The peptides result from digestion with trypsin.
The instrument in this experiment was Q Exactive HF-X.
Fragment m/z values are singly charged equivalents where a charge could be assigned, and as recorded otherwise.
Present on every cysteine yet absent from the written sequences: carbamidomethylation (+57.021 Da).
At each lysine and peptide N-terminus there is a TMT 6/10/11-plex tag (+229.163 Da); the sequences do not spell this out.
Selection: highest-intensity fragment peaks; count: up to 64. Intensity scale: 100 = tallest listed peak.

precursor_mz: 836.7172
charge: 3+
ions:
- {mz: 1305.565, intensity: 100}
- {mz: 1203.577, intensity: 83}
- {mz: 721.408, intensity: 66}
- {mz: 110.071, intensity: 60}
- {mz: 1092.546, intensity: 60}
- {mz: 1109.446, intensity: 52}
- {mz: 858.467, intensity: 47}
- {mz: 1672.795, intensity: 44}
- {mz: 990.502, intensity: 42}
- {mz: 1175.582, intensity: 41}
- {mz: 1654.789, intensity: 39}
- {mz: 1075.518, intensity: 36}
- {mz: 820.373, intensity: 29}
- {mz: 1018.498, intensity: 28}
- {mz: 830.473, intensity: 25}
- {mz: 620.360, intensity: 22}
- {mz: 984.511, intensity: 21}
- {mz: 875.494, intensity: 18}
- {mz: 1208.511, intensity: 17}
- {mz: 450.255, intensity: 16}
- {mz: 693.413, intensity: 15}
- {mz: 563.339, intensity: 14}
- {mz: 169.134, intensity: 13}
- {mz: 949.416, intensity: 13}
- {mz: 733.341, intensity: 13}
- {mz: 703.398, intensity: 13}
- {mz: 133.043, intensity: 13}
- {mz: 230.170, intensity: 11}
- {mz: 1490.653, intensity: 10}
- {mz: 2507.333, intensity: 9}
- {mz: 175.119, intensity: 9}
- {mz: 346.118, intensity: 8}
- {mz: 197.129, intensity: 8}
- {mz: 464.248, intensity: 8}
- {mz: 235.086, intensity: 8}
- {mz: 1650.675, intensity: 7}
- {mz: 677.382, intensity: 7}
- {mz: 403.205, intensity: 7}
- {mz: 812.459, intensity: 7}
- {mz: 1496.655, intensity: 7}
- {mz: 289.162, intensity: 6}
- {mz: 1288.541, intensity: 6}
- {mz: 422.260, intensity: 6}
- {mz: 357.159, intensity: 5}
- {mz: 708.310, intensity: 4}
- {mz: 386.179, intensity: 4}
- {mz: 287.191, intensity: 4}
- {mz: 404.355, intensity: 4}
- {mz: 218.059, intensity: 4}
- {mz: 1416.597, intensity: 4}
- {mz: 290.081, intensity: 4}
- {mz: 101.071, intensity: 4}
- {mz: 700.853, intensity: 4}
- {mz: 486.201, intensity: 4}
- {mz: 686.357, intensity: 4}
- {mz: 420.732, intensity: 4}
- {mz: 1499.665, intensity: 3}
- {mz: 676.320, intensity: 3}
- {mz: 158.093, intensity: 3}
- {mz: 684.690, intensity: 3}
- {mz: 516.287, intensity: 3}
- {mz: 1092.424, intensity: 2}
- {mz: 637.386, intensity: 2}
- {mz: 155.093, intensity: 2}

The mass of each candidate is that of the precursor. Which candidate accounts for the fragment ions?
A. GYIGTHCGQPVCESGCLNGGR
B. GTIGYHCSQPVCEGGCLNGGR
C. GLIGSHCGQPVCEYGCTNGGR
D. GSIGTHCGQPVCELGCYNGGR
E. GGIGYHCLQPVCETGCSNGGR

The answer is GYIGTHCGQPVCESGCLNGGR, option A. The matched b and y ions number 22 for A, 12 for B, 4 for C, 4 for D and 5 for E.

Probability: 99%
Peak annotations: immonium Q at 101.071, immonium H at 110.071, immonium C(cam) at 133.043, y1-NH3 at 158.093, PV-CO internal at 169.134, y1 at 175.119, PV internal at 197.129, CG internal at 218.059, intact tag at 230.170, b1 at 287.191, y3 at 289.162, CE internal at 290.081, CGQ internal at 346.118, PVC internal at 357.159, y4-NH3 at 386.179, y4 at 403.205, b6-H2O²⁺ at 420.732, a2 at 422.260, b2 at 450.255, PVCE internal at 486.201, y5 at 516.287, b3 at 563.339, b4 at 620.360, y6 at 676.320, a5 at 693.413, b5-H2O at 703.398, y13-H2O²⁺ at 708.310, b5 at 721.408, y7 at 733.341, y8 at 820.373, a6 at 830.473, b6 at 858.467, y9 at 949.416, a7 at 990.502, b7 at 1018.498, b8 at 1075.518, y10-NH3 at 1092.424, y10 at 1109.446, a9 at 1175.582, b9 at 1203.577, y11 at 1208.511, y12-NH3 at 1288.541, y12 at 1305.565, y13-NH3 at 1416.597, y14 at 1490.653, y15 at 1650.675